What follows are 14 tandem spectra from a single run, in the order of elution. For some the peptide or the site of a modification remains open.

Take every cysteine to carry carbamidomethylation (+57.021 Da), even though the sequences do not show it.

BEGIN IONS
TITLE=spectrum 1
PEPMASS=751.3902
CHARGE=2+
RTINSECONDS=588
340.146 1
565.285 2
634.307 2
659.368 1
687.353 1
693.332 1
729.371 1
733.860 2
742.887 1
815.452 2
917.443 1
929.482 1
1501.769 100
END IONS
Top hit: VTSRENSAAVNTPR
Est. probability: 0.60
Marked peaks:
mz,ion
565.285,b11^2+
687.353,b6
693.332,y13-NH3^2+
742.887,prec-NH3^2+
815.452,y8
929.482,y9
1501.769,prec

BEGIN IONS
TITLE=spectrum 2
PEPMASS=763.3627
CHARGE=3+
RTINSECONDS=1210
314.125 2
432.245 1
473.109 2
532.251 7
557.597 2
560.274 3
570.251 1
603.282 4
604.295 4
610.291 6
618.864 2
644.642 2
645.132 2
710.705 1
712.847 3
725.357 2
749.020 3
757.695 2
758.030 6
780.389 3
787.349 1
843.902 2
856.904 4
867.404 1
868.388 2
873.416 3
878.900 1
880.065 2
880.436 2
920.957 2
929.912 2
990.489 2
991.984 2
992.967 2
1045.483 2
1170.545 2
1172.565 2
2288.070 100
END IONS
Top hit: TVTKDSNDKETTTYTAPEMR
Est. probability: 0.90
Marked peaks:
mz,ion
532.251,y4
603.282,y5
610.291,b11^2+
757.695,prec-NH3^3+
758.030,prec-NH3^3+ iso1
867.404,y7
878.900,b16^2+
929.912,y16^2+
1170.545,y10
2288.070,prec

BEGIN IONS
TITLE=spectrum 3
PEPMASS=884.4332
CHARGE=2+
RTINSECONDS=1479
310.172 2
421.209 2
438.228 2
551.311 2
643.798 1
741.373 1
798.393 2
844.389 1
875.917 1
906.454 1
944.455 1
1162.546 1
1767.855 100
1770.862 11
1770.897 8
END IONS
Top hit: TADGDIDRQTGSIQYK
Est. probability: 0.90
Marked peaks:
mz,ion
310.172,y2
421.209,y3-NH3
438.228,y3
551.311,y4
875.917,prec-NH3^2+
906.454,y8-H2O

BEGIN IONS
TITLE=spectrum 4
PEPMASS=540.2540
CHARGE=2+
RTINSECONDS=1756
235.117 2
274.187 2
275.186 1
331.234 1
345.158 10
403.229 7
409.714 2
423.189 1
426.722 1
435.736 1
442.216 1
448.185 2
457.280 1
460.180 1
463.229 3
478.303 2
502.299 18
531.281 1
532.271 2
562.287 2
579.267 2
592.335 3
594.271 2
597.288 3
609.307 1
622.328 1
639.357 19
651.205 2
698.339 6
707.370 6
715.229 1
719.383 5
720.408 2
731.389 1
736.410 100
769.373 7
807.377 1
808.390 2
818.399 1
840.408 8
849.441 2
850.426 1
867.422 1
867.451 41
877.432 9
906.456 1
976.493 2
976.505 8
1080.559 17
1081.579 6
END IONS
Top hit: EDQDNFALK
Est. probability: 0.90
Marked peaks:
mz,ion
331.234,y3
478.303,y4
592.335,y5
707.370,y6
818.399,y7-NH3

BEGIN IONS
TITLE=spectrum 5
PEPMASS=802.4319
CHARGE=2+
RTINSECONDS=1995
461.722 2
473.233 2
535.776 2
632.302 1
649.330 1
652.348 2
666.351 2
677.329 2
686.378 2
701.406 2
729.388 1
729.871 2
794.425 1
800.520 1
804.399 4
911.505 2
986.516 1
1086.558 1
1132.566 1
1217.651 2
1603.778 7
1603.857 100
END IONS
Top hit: VSGQTGFRAPSLQQK
Est. probability: 0.60
Marked peaks:
mz,ion
473.233,b5
535.776,b11-H2O^2+
649.330,a7
677.329,b7
729.388,b14^2+
1603.857,prec

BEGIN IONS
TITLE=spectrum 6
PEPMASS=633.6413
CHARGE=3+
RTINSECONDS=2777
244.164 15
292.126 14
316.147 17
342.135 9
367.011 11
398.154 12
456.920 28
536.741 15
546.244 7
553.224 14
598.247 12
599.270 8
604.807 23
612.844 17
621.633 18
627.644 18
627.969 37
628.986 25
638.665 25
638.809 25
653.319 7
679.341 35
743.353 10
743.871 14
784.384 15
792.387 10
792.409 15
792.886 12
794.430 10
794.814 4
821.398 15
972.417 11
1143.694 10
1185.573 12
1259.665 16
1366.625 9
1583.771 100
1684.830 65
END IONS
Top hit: DVTPEDAERYQTIYAK
Est. probability: 0.90
Marked peaks:
mz,ion
316.147,b3
627.644,prec-H2O^3+
627.969,prec-NH3^3+
679.341,y11^2+
743.871,y12^2+
792.387,y13^2+
792.886,y13^2+ iso1
1583.771,y13
1684.830,y14

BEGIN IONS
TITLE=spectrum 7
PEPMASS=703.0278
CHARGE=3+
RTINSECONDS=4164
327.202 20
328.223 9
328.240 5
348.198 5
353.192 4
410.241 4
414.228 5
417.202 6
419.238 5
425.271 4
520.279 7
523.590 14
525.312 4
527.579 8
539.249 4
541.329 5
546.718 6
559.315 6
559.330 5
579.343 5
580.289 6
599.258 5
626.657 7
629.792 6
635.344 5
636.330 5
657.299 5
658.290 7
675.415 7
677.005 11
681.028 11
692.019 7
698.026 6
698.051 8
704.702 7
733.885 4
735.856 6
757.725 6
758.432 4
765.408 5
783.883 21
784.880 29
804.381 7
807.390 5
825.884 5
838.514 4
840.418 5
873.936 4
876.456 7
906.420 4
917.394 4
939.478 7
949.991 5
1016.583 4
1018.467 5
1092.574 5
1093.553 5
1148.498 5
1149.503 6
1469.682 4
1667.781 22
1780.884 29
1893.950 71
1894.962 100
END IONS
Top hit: NVLLTPHIAGWTFESHER
Est. probability: 0.90
Marked peaks:
mz,ion
327.202,b3
328.223,LLT internal
348.198,PHI internal
419.238,PHIA internal
425.271,LLTP internal
541.329,b5
657.299,y5
658.290,y11-NH3^2+
758.432,b7-NH3
783.883,y13^2+
825.884,y14-NH3^2+
1016.583,b10
1148.498,y9
1149.503,y9 iso1
1469.682,y12
1667.781,y14
1780.884,y15
1893.950,y16
1894.962,y16 iso1

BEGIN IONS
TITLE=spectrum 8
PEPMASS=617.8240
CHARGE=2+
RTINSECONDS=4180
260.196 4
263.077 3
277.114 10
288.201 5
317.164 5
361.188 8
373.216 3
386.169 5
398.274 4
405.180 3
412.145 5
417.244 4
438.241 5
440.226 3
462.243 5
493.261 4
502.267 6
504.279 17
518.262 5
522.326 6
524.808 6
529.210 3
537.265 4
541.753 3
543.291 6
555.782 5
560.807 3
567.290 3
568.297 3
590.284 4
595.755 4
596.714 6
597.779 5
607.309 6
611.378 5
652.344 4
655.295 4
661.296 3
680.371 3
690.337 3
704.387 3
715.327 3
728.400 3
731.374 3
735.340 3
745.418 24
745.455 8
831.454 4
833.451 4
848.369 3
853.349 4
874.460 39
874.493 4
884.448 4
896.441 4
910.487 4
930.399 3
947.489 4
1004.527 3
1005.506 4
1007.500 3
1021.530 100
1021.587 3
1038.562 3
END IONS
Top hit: NVFEQLSEIR
Est. probability: 0.99
Marked peaks:
mz,ion
288.201,y2
361.188,b3
373.216,y6^2+
405.180,FEQ internal
417.244,y3
502.267,y8-H2O^2+
504.279,y4
518.262,FEQL internal
560.807,y9^2+
728.400,y6-NH3
731.374,b6
745.418,y6
874.460,y7
1021.530,y8

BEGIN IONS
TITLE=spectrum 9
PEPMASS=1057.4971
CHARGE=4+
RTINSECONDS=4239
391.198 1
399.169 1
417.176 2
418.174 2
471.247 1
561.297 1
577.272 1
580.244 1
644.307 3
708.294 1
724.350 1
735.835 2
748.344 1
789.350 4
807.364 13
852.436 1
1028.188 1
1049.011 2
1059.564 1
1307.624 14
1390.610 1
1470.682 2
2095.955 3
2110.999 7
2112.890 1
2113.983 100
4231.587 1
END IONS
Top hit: GSMILDICTKYLGDQDATMSILDISMM[Oxidation]TGFSPDVEDLK
Est. probability: 0.25
Competing matches: GSMILDICTKYLGDQDATMSILDISM[Oxidation]MTGFSPDVEDLK, 0.20; GSMILDICTKYLGDQDATM[Oxidation]SILDISMMTGFSPDVEDLK, 0.10; GSM[Oxidation]ILDICTKYLGDQDATMSILDISMMTGFSPDVEDLK, 0.05
Marked peaks (first sequence):
mz,ion
1049.011,y19-NH3^2+
2095.955,b19-H2O
2113.983,b19

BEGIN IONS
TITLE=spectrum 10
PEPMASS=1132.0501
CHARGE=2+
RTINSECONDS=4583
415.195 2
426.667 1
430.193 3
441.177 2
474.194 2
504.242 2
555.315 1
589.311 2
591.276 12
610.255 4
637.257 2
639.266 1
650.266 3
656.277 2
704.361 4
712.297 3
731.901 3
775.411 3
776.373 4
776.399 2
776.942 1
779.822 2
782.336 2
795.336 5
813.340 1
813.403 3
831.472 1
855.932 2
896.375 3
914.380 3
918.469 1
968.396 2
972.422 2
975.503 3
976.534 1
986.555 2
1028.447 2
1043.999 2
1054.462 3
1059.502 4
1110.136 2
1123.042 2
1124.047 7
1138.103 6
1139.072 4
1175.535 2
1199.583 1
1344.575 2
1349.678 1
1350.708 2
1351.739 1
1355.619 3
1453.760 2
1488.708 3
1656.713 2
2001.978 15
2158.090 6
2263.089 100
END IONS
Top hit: NFYETGTTFINSIALSGGNEK
Est. probability: 0.90
Marked peaks:
mz,ion
430.193,y4-NH3
504.242,y5
591.276,y6
637.257,b5-H2O
704.361,y7
712.297,b6
776.399,y15^2+
795.336,b7-H2O
813.340,b7
896.375,b8-H2O
914.380,b8
975.503,y10
1123.042,prec-H2O^2+
1488.708,b13
2001.978,y19
2263.089,prec

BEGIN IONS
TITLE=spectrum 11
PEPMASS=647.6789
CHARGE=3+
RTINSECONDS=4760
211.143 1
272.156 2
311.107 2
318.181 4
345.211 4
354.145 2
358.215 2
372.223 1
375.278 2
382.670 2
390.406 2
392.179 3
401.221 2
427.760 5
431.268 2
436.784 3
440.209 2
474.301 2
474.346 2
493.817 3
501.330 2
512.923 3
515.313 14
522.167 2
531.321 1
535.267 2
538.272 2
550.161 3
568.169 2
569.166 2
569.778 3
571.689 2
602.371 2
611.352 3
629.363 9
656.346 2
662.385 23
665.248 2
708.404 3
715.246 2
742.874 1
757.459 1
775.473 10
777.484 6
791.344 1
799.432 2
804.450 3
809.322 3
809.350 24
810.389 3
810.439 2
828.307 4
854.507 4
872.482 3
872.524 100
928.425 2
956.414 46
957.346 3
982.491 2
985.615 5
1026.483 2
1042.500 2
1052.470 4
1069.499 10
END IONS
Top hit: KIECDYFIPLFGLTPK
Est. probability: 0.90
Marked peaks:
mz,ion
211.143,IP internal
318.181,LFG internal
345.211,y3
427.760,y8-H2O^2+
515.313,y5
568.169,ECDY internal
629.363,PLFGLT internal
662.385,y6
757.459,y7-H2O
775.473,y7
791.344,b6-H2O
809.350,b6
854.507,y8-H2O
872.524,y8
928.425,a7
956.414,b7
985.615,y9
1052.470,b8-NH3
1069.499,b8

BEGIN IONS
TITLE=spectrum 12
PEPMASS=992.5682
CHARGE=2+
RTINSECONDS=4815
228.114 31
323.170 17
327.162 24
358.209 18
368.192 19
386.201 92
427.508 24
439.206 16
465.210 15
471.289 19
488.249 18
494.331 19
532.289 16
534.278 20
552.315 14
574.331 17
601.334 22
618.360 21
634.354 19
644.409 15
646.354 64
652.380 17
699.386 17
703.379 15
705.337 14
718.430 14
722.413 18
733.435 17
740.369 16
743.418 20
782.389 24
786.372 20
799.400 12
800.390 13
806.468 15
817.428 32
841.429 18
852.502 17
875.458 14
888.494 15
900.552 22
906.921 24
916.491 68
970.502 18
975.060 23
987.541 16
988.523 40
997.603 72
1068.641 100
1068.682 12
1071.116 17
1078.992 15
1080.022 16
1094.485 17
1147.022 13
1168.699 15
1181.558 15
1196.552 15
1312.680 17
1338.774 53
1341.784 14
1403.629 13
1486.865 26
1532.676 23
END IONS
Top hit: GGSALLFGNVAPGGIVNLVTK
Est. probability: 0.90
Marked peaks:
mz,ion
358.209,a5
368.192,b5-H2O
386.201,b5
618.360,a7
646.354,b7
703.379,b8
743.418,y15^2+
799.400,b9-H2O
800.390,b9-NH3
817.428,b9
888.494,a10
900.552,y9
916.491,b10
970.502,b11-NH3
987.541,b11
997.603,y10
1068.641,y11
1338.774,y14

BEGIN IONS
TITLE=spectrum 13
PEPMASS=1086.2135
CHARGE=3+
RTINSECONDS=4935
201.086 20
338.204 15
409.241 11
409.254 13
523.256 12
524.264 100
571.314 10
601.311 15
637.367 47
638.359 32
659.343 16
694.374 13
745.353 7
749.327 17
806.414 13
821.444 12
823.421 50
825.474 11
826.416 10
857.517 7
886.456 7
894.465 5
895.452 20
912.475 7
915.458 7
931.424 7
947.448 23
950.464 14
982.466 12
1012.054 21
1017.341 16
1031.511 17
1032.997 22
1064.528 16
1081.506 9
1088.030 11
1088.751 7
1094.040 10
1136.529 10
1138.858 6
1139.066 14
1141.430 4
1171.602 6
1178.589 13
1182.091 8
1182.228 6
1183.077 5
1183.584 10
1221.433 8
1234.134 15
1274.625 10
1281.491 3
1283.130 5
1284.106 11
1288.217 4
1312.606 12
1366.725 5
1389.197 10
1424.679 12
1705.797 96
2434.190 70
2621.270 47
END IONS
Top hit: [Gln->pyro-Glu]-QLIADLGEASTLVAWPNETSYTSTVEHVNK
Est. probability: 0.90
Marked peaks:
mz,ion
201.086,EA internal
338.204,b3
409.241,b4
524.264,b5
637.367,b6
694.374,b7
823.421,b8
894.465,b9
895.452,y8-H2O
1031.511,y18^2+
1064.528,b11-H2O
1088.030,y19^2+
1178.589,b12-NH3
1182.091,y21^2+
1424.679,y26^2+
1705.797,y15
2434.190,y22

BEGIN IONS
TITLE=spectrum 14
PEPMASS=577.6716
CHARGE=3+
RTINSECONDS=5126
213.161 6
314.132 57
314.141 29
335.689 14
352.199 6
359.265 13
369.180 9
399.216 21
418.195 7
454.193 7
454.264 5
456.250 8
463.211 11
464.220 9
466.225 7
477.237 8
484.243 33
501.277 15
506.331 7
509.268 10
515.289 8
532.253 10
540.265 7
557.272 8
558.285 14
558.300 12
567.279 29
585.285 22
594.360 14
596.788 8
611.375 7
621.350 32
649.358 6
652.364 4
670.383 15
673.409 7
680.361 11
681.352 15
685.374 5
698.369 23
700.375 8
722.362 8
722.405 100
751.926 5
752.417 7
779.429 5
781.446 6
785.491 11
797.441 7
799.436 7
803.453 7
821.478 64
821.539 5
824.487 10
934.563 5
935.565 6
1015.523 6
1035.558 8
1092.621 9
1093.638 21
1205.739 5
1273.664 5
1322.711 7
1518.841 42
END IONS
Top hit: LVPTDIGTIVTDFLVK
Est. probability: 0.99
Marked peaks:
mz,ion
213.161,b2
314.132,PTD internal
359.265,y3
477.237,TDFL internal
484.243,PTDIG internal
506.331,y4
585.285,PTDIGT internal
594.360,y11-H2O^2+
621.350,y5
652.364,y12-NH3^2+
722.405,y6
779.429,b8-H2O
797.441,b8
803.453,y7-H2O
821.478,y7
934.563,y8
935.565,y8 iso1
1092.621,y10
1518.841,y14

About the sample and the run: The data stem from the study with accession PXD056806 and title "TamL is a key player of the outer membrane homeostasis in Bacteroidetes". The sample was obtained from Flavobacterium johnsoniae. The study asks what the TamA-like lipoprotein TamL does in the Bacteroidota Flavobacterium johnsoniae, using an IPTG-controlled TamL depletion strain. Cells were grown with IPTG (TamL expressed) or without it (TamL depleted), and outer membrane fractions and outer membrane vesicles were compared by label-free proteomics, with lipidomics and pull-downs as further analyses. The sample: medium: CYE medium. The enzyme used for digestion was trypsin. Acquired on timsTOF Pro.